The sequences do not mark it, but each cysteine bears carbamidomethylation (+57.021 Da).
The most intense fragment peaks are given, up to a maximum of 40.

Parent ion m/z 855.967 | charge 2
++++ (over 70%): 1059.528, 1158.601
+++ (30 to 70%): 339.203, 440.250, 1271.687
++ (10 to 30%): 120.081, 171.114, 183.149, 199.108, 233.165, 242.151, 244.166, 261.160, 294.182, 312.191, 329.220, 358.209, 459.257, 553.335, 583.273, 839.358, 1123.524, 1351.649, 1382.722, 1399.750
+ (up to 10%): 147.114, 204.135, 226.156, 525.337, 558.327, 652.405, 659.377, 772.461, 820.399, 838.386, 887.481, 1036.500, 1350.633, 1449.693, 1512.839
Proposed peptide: TPIQIVGDDLTVTNPK
Estimated confidence: 99%
Other contenders: n/a
Molecular formula: C75H127N19O26; Calculated monoisotopic mass: 1709.9200 Da; Matched intensity: 77%; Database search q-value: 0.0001; Neutral mass: 1709.919 Da; Order taken from the database: T1-P2, G7-D8
Labelled peaks:
1158.601 → y11
1059.528 → y10
440.250 → b4
1271.687 → y12
339.203 → int. PIQ
553.335 → b5
244.166 → y2
312.191 → b3
171.114 → a2
1399.750 → y13
1382.722 → y13-NH3
199.108 → b2
459.257 → y4
242.151 → int. IQ
358.209 → y3
294.182 → b3-H2O
558.327 → y5
772.461 → y7
652.405 → b6
887.481 → y8
659.377 → y6
1512.839 → y14
147.114 → y1
525.337 → a5
226.156 → y2-H2O

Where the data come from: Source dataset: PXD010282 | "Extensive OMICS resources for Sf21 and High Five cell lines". The study's record names Spodoptera frugiperda and Trichoplusia ni. The protease used was trypsin. The peak lists were processed by MaxQuant, which moves fragments of known charge to their 1+ m/z.